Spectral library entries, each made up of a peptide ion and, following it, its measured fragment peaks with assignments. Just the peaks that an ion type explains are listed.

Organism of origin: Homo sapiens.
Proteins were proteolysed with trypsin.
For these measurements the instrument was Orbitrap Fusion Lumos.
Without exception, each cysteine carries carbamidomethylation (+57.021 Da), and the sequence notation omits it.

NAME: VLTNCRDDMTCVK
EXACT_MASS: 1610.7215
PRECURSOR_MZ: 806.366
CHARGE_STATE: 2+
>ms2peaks
(147.11,69)(y(1)) (185.16,73)(a(2)) (213.16,52)(b(2)) (246.18,49)(y(2)) (262.08,12)(TC internal) (314.21,8)(b(3))
(406.21,47)(y(3)) (487.72,8)(b(8)^2) (507.26,27)(y(4)) (553.24,8)(b(9)^2) (594.76,10)(b(10)-H2O^2) (603.77,8)(b(10)^2)
(638.29,41)(y(5)) (683.77,11)(b(11)^2) (700.29,18)(y(11)^2) (700.79,18)(y(11)^2 13C) (753.32,12)(y(6)) (756.83,18)(y(12)^2)
(797.36,16)(p-H2O^2) (797.86,31)(p-NH3^2) (859.40,25)(b(7)) (868.34,11)(y(7)) (974.43,100)(b(8)) (1105.46,34)(b(9))
(1178.52,18)(a(10)) (1184.49,8)(y(9)) (1188.51,35)(b(10)-H2O) (1206.51,50)(b(10)) (1281.48,8)(y(10)-NH3) (1298.52,16)(y(10))
(1338.54,34)(a(11)) (1366.54,63)(b(11)) (1382.55,10)(y(11)-NH3) (1399.57,39)(y(11)) (1437.61,59)(a(12)) (1465.61,28)(b(12))
How sure: very high